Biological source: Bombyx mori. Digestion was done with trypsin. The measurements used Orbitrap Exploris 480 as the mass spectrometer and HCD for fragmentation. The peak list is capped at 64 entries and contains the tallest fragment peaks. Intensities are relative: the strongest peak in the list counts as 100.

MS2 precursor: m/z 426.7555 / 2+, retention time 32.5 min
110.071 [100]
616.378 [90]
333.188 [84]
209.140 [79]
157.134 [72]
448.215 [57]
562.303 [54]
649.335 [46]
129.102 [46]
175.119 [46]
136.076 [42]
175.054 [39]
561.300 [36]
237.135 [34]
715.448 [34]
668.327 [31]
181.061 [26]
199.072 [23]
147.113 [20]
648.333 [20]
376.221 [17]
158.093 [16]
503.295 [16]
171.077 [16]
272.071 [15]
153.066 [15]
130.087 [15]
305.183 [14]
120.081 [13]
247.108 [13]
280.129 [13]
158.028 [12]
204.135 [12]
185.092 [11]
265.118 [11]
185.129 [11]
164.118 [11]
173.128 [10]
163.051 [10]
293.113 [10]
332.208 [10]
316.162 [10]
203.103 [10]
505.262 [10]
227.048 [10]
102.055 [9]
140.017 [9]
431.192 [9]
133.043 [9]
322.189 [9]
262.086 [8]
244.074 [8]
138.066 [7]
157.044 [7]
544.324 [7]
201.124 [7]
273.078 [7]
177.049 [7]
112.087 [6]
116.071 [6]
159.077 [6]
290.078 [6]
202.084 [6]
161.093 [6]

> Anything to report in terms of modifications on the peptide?
No reportable modification.

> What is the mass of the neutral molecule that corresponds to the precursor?
851.496 Da = 2 × (m/z − 1.00728).

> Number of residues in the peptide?
Length: 8 residues.

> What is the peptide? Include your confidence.
HVLAVGTR
Probability: 0.99
Other contenders: n/a

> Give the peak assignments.
175.119 = y1 | 333.188 = y3 | 503.295 = y5 | 616.378 = y6 | 715.448 = y7 | 237.135 = b2 | 158.093 = y1-NH3 | 316.162 = y3-NH3 | 332.208 = b3-H2O | 209.140 = a2 | 110.071 = imm H | 112.087 = imm R-NH3

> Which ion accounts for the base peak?
At m/z 110.071: imm H, corresponding to the immonium ion of histidine.

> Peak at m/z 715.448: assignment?
Ion: y7. m/z: 715.448. Corresponds to the last 7 residues (VLAVGTR), charge 1+.

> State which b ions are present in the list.
b2.

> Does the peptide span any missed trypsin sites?
None present.